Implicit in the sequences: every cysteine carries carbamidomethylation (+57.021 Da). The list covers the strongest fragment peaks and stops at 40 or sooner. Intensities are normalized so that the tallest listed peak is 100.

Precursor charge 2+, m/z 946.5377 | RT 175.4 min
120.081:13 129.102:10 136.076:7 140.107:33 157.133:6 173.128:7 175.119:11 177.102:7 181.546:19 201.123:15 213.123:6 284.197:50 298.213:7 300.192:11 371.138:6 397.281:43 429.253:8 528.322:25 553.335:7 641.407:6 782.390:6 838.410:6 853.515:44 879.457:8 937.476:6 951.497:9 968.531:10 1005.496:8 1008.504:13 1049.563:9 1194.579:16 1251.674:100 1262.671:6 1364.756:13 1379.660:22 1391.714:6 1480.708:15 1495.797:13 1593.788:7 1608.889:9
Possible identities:
#1 VK[Propionyl]IMLPWDPTGK[Propionyl]IGPK	very low, 20%
#2 VK[Propionyl]IMLPWDPTGKIGPK[Propionyl]	very low, 20%
#3 other	low, 60%
Too few site-determining ions to place the modification firmly.
Neutral mass: 1891.061 Da
Peak labels (best match): y11+ = 1251.674; b2+ = 284.197; y8+ = 853.515; b3+ = 397.281; b4+ = 528.322; y12+ = 1364.756; y13+ = 1495.797; y1-H2O+ = 129.102; y14+ = 1608.889; int. K[Propionyl]IM = 429.253; int. PTGK[Propionyl]I = 553.335; int. K[Propionyl]I = 298.213; b5+ = 641.407

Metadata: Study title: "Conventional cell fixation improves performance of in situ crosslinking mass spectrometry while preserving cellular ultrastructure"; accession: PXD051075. Organisms in this study: Escherichia coli and Homo sapiens. Conditions of this sample: strain: A549; material: cells; treatment: 4% formaldehyde fixation; dose: 1 mM labeling reagent; time: 30 min labeling; medium: Ham's F-12K with 10% FBS. The protein sample was treated with trypsin for digestion. The peptide ions were fragmented by HCD; the mass spectrometer was Orbitrap Eclipse.